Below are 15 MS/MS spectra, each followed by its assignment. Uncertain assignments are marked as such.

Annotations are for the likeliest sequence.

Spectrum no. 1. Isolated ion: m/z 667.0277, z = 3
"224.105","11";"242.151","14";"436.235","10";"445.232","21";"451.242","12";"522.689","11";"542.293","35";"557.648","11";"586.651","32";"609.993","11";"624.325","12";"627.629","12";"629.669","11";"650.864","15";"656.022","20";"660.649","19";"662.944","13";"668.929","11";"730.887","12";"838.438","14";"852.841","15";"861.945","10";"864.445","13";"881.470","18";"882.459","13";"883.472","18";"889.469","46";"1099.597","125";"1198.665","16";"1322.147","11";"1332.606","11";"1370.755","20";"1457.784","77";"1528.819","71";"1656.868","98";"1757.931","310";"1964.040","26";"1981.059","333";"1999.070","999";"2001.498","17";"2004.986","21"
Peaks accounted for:
- 889.469: y6
- 445.232: y6(2+)
- 1099.597: y8
- 1198.665: y9
- 1370.755: y11
- 1457.784: y12
- 1528.819: y13
- 1656.868: y14
- 1757.931: y15
- 586.651: y15(3+)
- 242.151: b2
- 542.293: b5
- 436.235: y6-H2O(2+)
- 882.459: b9-H2O
- 1999.070: p
Potential peptides:
#1 LQTQASATVPIPK[+86.0368]EHHR (0.85)
Taxon: Mus musculus

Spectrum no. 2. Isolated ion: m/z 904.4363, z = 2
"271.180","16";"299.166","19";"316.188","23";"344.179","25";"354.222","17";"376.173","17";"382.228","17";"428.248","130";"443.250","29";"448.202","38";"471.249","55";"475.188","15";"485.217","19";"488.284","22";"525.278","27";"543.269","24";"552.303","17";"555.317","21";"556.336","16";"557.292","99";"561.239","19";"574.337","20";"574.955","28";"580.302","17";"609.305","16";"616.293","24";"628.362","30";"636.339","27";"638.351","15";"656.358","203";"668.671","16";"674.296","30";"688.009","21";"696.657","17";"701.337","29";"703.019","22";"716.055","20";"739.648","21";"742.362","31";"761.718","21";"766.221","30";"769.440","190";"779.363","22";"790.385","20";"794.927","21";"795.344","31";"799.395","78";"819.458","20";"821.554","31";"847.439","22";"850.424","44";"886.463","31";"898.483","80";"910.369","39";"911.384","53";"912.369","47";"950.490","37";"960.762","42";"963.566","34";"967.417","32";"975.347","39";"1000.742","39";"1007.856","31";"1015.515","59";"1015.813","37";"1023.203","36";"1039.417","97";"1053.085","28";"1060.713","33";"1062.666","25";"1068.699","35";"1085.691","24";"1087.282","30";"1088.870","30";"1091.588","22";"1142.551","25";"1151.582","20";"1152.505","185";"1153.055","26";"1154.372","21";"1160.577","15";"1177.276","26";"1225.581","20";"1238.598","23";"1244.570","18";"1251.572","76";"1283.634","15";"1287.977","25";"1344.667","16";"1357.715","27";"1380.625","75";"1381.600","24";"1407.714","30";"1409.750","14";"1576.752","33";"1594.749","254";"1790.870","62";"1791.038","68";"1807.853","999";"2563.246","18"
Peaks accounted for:
- 448.202: y4
- 795.344: y7
- 910.369: y8
- 1039.417: y9
- 1152.505: y10
- 1251.572: y11
- 1380.625: y12
- 1594.749: y13
- 428.248: b3
- 557.292: b4
- 656.358: b5
- 769.440: b6
- 898.483: b7
- 1160.577: b9
- 1576.752: y13-H2O
- 638.351: b5-H2O
- 1142.551: b9-H2O
- 628.362: a5
- 1807.853: p
- 443.250: internal VK[+86.0368]E
Potential peptides:
#1 NVK[+86.0368]EVLEDFAEDGEK (0.90)

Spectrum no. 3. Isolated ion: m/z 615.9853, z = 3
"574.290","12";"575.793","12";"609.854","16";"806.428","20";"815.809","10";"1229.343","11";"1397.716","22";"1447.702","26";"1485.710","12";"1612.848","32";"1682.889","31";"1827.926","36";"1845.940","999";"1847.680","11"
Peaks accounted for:
- 574.290: y10(2+)
- 1397.716: y12
- 806.428: y13(2+)
- 1682.889: y14
- 1485.710: b12
- 1845.940: p
Potential peptides:
#1 YAK[+86.0368]LHPEMSNLDLTK (0.40)

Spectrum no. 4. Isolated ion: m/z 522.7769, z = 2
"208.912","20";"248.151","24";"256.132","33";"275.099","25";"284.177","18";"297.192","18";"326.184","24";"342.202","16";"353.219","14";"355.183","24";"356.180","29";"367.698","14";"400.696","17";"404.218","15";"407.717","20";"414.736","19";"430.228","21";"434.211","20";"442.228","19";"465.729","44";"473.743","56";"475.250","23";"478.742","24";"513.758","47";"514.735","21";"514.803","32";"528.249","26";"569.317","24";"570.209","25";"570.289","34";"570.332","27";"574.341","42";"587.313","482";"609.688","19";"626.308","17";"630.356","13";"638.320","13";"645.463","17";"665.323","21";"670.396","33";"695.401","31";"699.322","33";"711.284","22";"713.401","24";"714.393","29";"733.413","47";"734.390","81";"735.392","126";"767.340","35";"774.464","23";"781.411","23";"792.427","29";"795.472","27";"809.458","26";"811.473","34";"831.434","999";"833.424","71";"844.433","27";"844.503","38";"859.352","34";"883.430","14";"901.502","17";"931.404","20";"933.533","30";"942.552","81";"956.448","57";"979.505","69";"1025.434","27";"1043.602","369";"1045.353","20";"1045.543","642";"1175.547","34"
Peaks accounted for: no assignments
Potential peptides: unidentified

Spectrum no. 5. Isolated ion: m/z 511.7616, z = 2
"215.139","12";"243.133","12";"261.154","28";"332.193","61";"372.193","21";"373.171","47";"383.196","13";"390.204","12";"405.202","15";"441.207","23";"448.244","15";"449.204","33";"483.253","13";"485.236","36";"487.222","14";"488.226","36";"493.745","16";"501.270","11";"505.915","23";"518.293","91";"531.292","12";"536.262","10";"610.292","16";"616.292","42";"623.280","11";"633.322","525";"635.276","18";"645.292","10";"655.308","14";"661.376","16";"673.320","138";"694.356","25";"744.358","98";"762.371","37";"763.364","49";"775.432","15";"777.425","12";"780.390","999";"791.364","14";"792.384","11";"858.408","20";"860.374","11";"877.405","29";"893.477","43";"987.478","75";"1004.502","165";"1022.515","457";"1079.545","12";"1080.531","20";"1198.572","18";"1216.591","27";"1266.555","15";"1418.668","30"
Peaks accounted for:
- 261.154: y2
- 332.193: y3
- 518.293: y4
- 633.322: y5
- 780.390: y6
- 893.477: y7
- 243.133: b2
- 390.204: b3
- 762.371: b6
- 501.270: y4-NH3
- 616.292: y5-NH3
- 763.364: y6-NH3
- 372.193: b3-H2O
- 487.222: b4-H2O
- 673.320: b5-H2O
- 744.358: b6-H2O
- 373.171: b6-NH3(2+)
- 858.408: b7-H2O
- 215.139: a2
- 1022.515: p
- 449.204: internal FDK[+58.0055]
Potential peptides:
#1 ELFDK[+58.0055]ANK (0.75)

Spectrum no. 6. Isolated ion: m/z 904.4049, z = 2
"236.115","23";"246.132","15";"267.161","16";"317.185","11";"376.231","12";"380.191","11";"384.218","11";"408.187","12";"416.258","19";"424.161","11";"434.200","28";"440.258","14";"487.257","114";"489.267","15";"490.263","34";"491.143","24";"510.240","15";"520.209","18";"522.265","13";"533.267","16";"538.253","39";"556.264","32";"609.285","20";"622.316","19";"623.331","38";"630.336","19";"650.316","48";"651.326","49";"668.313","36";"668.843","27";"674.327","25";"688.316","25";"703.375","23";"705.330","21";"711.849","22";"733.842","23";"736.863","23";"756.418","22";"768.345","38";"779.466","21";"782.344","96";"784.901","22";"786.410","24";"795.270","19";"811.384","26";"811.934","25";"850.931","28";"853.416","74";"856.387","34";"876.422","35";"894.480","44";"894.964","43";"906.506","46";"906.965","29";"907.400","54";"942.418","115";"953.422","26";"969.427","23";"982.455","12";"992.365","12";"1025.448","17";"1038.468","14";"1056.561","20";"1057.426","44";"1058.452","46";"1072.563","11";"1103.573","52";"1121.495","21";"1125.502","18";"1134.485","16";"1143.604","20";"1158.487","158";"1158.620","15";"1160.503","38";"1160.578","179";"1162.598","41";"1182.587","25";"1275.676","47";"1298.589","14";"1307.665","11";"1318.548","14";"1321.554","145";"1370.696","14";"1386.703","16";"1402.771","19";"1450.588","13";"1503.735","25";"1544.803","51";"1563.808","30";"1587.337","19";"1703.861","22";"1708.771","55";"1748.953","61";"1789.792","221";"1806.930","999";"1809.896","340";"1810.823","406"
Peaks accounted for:
- 490.263: y3
- 768.345: y5
- 942.418: y7
- 1057.426: y8
- 1158.487: y9
- 1321.554: y10
- 1450.588: y11
- 782.344: y12(2+)
- 487.257: b4
- 650.316: b5
- 953.422: b8
- 1318.548: b11
Potential peptides:
#1 MLLEYTDSSYDEK[+58.0055]R (0.70)

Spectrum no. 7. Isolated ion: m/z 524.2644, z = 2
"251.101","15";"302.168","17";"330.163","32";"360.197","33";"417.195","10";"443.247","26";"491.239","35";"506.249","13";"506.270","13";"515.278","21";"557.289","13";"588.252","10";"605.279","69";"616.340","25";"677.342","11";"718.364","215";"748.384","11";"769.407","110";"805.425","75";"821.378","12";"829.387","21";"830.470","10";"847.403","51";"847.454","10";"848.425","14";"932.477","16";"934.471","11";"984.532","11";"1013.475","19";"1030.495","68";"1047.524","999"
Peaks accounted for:
- 360.197: y3
- 491.239: y4
- 605.279: y5
- 718.364: y6
- 847.403: y7
- 330.163: b2
- 443.247: b3
- 557.289: b4
- 588.252: y5-NH3
- 829.387: y7-H2O
- 302.168: a2
- 1047.524: p
Potential peptides:
#1 K[+72.0211]ELNMGQR (0.75)

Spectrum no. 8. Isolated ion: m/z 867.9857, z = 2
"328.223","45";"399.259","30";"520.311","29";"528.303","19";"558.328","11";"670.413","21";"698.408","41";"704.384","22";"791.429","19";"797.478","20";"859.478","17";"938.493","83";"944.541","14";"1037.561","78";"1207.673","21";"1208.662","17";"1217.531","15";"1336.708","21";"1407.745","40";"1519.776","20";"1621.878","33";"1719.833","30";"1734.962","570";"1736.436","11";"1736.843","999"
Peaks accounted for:
- 791.429: y7
- 938.493: y8
- 1037.561: y9
- 1207.673: y11
- 1336.708: y12
- 1407.745: y13
- 704.384: y13(2+)
- 1621.878: y14
- 328.223: b2
- 399.259: b3
- 528.303: b4
- 698.408: b6
- 797.478: b7
- 944.541: b8
- 558.328: y5-H2O
- 670.413: a6
- 859.478: p-NH3(2+)
- 1734.962: p
Potential peptides:
#1 IK[+86.0368]AEGIVFNTQSTIK (0.90)
Taxon: Mus musculus

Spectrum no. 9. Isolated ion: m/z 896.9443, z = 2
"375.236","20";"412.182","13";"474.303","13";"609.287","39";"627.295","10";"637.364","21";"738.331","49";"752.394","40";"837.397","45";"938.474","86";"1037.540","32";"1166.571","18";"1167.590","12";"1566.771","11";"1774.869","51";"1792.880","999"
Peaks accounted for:
- 375.236: y3
- 474.303: y4
- 637.364: y5
- 752.394: y6
- 938.474: y7
- 1037.540: y8
- 1166.571: y9
- 1566.771: y12
- 627.295: b5
- 609.287: b5-H2O
- 738.331: b6-H2O
- 837.397: b7-H2O
- 1792.880: p
Potential peptides:
#1 EPEGK[+86.0368]EVWDYVTVR (0.90)
Taxon: Mus musculus

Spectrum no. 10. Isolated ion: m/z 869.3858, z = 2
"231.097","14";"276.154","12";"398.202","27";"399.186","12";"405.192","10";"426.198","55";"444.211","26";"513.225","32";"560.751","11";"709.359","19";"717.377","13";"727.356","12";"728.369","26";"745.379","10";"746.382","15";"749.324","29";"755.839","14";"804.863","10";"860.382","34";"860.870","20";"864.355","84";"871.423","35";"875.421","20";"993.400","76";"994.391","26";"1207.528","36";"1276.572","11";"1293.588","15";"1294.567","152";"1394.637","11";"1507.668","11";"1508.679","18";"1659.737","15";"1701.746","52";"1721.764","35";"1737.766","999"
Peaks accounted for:
- 276.154: y2
- 405.192: y3
- 749.324: y6
- 864.355: y7
- 993.400: y8
- 1207.528: y9
- 1294.567: y10
- 1507.668: y12
- 804.863: y13(2+)
- 231.097: b2
- 444.211: b4
- 745.379: b6
- 1276.572: y10-H2O
- 426.198: b4-H2O
- 513.225: b5-H2O
- 727.356: b6-H2O
- 717.377: a6
- 860.382: p-H2O(2+)
- 860.870: p-NH3(2+)
- 1737.766: p
- 1508.679: y12 M+1
Potential peptides:
#1 ETNVSK[+86.0368]EDTDQEEK (0.90)
Taxon: Mus musculus

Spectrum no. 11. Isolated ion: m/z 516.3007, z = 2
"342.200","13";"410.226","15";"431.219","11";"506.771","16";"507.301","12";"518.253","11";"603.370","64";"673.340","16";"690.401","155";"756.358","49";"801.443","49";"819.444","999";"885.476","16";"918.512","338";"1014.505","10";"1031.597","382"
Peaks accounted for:
- 603.370: y4
- 690.401: y5
- 819.444: y6
- 410.226: y6(2+)
- 918.512: y7
- 342.200: b3
- 507.301: p-H2O(2+)
- 1031.597: p
Potential peptides:
#1 LVESK[+86.0368]LEK (0.80)
#2 LVESKLEK[+86.0368] (0.05)
The peaks do not settle the modification site.
Taxon: Mus musculus

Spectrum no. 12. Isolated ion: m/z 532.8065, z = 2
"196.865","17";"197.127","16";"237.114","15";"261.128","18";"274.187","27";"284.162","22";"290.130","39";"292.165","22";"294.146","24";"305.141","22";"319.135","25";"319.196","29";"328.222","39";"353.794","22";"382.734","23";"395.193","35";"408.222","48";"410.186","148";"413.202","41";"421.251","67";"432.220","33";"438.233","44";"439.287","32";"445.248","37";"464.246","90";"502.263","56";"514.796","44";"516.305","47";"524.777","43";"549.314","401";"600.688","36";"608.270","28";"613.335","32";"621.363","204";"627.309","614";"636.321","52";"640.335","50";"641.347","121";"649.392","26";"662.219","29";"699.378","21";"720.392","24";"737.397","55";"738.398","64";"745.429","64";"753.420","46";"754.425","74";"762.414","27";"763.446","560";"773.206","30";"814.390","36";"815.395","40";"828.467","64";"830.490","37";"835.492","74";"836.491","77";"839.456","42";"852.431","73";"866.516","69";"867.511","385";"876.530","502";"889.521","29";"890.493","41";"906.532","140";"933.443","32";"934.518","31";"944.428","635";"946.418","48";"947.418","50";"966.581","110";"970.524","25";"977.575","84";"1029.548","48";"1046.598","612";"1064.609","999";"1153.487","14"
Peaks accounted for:
- 274.187: y2
- 421.251: y3
- 549.314: y4
- 763.446: y5
- 876.530: y6
- 977.575: y7
- 516.305: b4
- 890.493: b7
- 284.162: b3-H2O
- 1064.609: p
Potential peptides:
#1 STLK[+86.0368]QFVR (0.90)
Taxon: Mus musculus

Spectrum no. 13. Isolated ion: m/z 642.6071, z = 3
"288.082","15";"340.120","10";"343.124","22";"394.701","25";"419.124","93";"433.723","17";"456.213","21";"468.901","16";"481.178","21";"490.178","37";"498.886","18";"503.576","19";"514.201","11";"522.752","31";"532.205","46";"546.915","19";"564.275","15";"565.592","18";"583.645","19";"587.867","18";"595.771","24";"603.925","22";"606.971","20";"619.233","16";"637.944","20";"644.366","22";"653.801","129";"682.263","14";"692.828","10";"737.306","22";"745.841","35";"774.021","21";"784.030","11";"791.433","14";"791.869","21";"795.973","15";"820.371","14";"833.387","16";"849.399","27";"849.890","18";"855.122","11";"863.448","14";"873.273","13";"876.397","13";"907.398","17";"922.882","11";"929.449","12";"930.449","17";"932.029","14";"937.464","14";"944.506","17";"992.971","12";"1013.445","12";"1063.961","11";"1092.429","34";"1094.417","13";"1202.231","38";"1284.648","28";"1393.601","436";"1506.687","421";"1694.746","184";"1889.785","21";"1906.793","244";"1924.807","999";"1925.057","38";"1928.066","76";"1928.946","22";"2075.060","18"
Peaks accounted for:
- 682.263: y5
- 490.178: y7(2+)
- 1092.429: y8
- 1393.601: y10
- 1506.687: y11
- 1694.746: y13
- 603.925: y14(3+)
- 288.082: b3
- 419.124: b4
- 532.205: b5
- 619.233: b6
- 481.178: y7-H2O(2+)
- 514.201: b5-H2O
- 1924.807: p
Potential peptides:
#1 DDGMLSK[+86.0368]LC[+57.0215]HSEMC[+57.0215]R with an M+1 precursor (0.90)
Taxon: Mus musculus

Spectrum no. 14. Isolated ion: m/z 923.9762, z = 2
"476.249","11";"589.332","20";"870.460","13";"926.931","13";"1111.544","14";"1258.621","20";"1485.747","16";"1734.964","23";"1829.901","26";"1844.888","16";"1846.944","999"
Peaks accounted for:
- 1111.544: y11
- 1258.621: y12
- 1485.747: y14
- 476.249: b3
- 589.332: b4
- 1846.944: p
Potential peptides:
#1 FK[+86.0368]NIFGNDNIVGTHGK (0.40)

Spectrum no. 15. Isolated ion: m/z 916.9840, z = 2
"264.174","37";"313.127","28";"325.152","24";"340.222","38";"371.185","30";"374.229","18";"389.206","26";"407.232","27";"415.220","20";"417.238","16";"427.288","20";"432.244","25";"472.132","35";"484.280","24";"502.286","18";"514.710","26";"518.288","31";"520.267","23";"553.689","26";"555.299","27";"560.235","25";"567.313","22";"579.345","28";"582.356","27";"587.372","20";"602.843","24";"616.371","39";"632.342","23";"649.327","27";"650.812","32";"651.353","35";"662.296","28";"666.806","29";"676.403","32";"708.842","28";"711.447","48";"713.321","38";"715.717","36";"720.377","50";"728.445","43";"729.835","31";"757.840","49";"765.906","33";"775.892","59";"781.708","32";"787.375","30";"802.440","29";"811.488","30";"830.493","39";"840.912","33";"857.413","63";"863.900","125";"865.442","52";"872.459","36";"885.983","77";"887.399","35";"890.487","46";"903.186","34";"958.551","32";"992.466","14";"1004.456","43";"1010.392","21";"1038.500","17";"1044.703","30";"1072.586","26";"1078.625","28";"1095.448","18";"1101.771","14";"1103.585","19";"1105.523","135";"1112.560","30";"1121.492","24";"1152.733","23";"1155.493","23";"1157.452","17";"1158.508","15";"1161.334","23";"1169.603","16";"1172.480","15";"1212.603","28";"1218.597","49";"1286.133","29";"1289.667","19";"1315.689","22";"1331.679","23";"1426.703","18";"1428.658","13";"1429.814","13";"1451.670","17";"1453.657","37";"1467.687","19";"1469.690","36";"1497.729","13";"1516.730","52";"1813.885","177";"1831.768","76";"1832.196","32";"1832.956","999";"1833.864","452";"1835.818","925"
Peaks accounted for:
- 518.288: y3
- 632.342: y4
- 1004.456: y7
- 1105.523: y8
- 1218.597: y9
- 1331.679: y10
- 389.206: b4
- 502.286: b5
- 728.445: b7
- 958.551: b9
- 1072.586: b10
- 1315.689: b12
- 857.413: y6-H2O
- 371.185: b4-H2O
- 484.280: b5-H2O
- 811.488: b8-H2O
- 1426.703: b13-H2O
- 1832.956: p
Potential peptides:
#1 TSSLLILTENENEK[+86.0368]R (0.40)

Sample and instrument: Source organism: Mus musculus. Protease for the digest: trypsin. Tandem mass spectra were obtained on timsTOF Pro. Charge deconvolution was applied to those fragments whose charge was readable.